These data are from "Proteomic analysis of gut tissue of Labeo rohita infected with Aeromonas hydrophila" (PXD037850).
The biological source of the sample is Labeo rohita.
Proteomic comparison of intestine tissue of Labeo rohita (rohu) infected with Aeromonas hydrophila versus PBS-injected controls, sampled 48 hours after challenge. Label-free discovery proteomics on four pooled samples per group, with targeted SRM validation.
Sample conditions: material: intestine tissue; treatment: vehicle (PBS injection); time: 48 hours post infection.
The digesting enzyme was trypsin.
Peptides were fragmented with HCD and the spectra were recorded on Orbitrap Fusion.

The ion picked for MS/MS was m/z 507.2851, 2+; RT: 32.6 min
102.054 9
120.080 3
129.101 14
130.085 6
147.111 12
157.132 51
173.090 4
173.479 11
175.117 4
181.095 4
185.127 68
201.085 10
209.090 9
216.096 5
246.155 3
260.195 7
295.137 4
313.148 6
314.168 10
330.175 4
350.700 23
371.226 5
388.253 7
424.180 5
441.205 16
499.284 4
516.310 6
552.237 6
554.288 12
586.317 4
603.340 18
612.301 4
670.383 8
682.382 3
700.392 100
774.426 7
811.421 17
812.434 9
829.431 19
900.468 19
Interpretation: LAEPSQQLK
Probability: 99%
Modifications: none; Calculated mass: 1012.5553 Da; Precursor mass error: +0.3 ppm; Matched intensity: 86%; Cleavages seen: 8 of 8; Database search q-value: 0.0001; Order taken from the database: none
Peak identities: 102.054 [imm E]; 129.101 [y1-H2O]; 130.085 [y1-NH3]; 147.111 [y1]; 157.132 [a2]; 173.090 [internal AE-CO]; 185.127 [b2]; 201.085 [internal AE]; 216.096 [internal SQ]; 260.195 [y2]; 295.137 [internal PSQ-H2O]; 313.148 [internal PSQ]; 314.168 [b3]; 350.700 [y6++]; 371.226 [y3-NH3]; 388.253 [y3]; 441.205 [internal PSQQ]; 499.284 [y4-NH3]; 516.310 [y4]; 554.288 [internal PSQQL]; 586.317 [y5-NH3]; 603.340 [y5]; 682.382 [y6-H2O]; 700.392 [y6]; 811.421 [y7-H2O]; 829.431 [y7]; 900.468 [y8]